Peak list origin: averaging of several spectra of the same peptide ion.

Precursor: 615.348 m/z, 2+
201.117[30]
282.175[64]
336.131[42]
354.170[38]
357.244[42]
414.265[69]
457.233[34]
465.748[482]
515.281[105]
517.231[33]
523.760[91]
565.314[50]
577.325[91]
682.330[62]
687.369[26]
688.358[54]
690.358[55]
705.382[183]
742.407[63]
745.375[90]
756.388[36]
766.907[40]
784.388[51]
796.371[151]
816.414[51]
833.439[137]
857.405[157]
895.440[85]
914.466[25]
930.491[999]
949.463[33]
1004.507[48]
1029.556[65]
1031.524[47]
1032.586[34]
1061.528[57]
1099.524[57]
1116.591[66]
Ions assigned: y3 357.244 | y4 414.265 | y5 577.325 | y6 705.382 | y7 833.439 | y8 930.491 | y8(2+) 465.748 | y9 1029.556 | y9(2+) 515.281 | y10 1116.591 | b2 201.117 | b7 816.414 | y6-17 688.358 | y8-17(2+) 457.233 | b3-18 282.175 | int. PQQ 354.170 | int. PQQY 517.231
Peptide call: LSVPQQYGPLK
Chance of being right: 0.99
Modified residues: none
Explained intensity: 66%
Backbone bonds with an ion: 8 of 10

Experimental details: Sample origin: Zea mays. Peptides were fragmented with CID.